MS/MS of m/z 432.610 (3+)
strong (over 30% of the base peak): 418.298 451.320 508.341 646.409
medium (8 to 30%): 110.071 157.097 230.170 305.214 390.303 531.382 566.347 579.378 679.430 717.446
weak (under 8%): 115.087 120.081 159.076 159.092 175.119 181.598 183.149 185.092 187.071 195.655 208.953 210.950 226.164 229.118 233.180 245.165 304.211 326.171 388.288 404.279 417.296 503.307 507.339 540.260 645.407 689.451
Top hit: [TMTpro]-ILDAAGK[TMTpro]
Estimated probability: 95%
Modified residues: a TMTpro tag on the N-terminus and a TMTpro tag on K7
Chemical formula: C46[13C]14H104N10[15N]4O16
Calculated mass: 1294.8106 Da
Bond coverage: 6 of 6
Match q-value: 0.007
From protein: Dihydropyrimidinase (Dpys, Q9EQF5)
Location: 51-57
Protein's organism: Mus musculus
Neutral mass: 1294.808 Da
Order not fixed by the main ion series: none
Fragment assignments: 646.41: b3+, 508.34: y2+, 418.30: b1+, 451.32: y1+, 305.21: whole tag, 390.30: a1+, 717.45: b4+, 531.38: b2+, 579.38: y3+, 226.16: y1++, 229.12: int(LD), 689.45: a4+, 159.08: int(DA-CO), 187.07: int(DA)

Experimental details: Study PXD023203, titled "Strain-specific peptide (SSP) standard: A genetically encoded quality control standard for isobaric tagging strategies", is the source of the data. Organism(s): Mus musculus. Sample conditions: material: liver; mixed channels: liver from 8 mouse strains (129S1/SvImJ, A/J, C57BL/6J, CAST/EiJ, NOD/ShiLtJ, NZO/HlLtJ, PWK/PhJ, WSB/EiJ). Enzyme: trypsin. Setup: Orbitrap Eclipse, HCD.